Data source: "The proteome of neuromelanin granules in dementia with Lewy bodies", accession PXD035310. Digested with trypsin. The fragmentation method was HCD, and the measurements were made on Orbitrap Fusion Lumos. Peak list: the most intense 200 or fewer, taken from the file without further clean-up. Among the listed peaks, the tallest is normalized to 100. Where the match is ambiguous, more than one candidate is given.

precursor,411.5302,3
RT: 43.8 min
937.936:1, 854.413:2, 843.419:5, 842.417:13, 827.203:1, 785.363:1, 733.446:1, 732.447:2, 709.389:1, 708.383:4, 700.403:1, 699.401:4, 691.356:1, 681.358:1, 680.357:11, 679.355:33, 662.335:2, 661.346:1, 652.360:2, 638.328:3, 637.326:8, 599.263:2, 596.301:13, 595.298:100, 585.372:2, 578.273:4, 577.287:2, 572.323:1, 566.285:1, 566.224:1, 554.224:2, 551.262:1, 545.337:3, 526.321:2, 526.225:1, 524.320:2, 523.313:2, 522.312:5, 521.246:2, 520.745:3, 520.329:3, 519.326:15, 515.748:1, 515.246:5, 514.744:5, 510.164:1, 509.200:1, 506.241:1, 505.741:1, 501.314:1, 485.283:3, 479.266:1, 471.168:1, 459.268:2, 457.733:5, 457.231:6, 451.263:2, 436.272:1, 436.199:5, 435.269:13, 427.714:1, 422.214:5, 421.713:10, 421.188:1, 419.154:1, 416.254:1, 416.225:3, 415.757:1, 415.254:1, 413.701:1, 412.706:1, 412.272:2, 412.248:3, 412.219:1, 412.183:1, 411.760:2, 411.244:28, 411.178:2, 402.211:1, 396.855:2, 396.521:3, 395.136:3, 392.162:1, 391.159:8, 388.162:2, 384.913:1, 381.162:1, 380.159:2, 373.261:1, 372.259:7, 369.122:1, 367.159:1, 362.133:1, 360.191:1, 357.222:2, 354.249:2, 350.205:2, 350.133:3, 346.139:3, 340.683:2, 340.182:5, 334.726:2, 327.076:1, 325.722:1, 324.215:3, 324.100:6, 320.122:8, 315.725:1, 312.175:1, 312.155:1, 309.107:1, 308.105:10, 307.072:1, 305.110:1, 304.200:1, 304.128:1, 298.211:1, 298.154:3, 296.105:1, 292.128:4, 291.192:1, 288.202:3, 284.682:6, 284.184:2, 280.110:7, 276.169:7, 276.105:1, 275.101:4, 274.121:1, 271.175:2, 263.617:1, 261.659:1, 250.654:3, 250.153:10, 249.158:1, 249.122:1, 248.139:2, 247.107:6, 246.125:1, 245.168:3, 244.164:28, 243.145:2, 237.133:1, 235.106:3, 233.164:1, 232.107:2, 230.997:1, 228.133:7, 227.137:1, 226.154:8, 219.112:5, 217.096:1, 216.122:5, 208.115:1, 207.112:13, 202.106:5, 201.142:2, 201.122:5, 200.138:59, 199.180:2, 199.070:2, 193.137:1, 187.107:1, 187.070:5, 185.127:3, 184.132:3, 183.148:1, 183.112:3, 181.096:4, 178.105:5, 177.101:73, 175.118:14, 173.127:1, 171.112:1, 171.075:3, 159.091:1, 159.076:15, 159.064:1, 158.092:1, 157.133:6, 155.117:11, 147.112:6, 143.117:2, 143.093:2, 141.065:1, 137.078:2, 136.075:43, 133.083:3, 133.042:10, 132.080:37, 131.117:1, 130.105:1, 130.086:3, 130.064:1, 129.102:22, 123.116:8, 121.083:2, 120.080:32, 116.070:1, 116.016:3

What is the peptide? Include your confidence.
[Carbamidomethyl]-FDAYC[Carbamidomethyl]FKPK (0.85); else another sequence or form (0.15)

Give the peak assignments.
[(120.080, "imm F"), (121.083, "imm F iso1"), (129.102, "y1-H2O"), (130.086, "y1-NH3"), (130.105, "y1-H2O iso1"), (133.042, "imm C(cam)"), (136.075, "imm Y"), (137.078, "imm Y iso1"), (147.112, "y1"), (177.101, "a1"), (178.105, "a1 iso1"), (226.154, "y2-H2O"), (227.137, "y2-NH3"), (244.164, "y2"), (245.168, "y2 iso1"), (292.128, "a2"), (320.122, "b2"), (340.182, "y5++"), (340.683, "y5++ iso1"), (350.133, "internal-DAY"), (354.249, "y3-H2O"), (372.259, "y3"), (373.261, "y3 iso1"), (391.159, "b3"), (392.162, "b3 iso1"), (395.136, "internal-AYC[Carbamidomethyl]"), (421.713, "y6++"), (422.214, "y6++ iso1"), (436.199, "internal-C[Carbamidomethyl]FK"), (457.231, "y7++"), (457.733, "y7++ iso1"), (471.168, "internal-YC[Carbamidomethyl]F"), (501.314, "y4-H2O"), (505.741, "y8-H2O++"), (506.241, "y8-H2O++ iso1"), (510.164, "internal-DAYC[Carbamidomethyl]"), (514.744, "y8++"), (515.246, "y8++ iso1"), (515.748, "y8++ iso2"), (519.326, "y4"), (520.329, "y4 iso1"), (526.225, "a4"), (554.224, "b4"), (599.263, "internal-YC[Carbamidomethyl]FK"), (662.335, "y5-NH3"), (679.355, "y5"), (680.357, "y5 iso1"), (681.358, "y5 iso2"), (842.417, "y6"), (843.419, "y6 iso1")]

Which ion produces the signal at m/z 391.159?
For m/z 391.159, the assignment is b3: the first 3 residues (FDA), charge 1+.

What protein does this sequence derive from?
Versican core protein (VCAN, P13611), residues 341 to 349.

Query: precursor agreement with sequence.
The error is -0.7 ppm, given a calculated m/z of 411.5305.

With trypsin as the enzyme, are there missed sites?
The peptide contains none.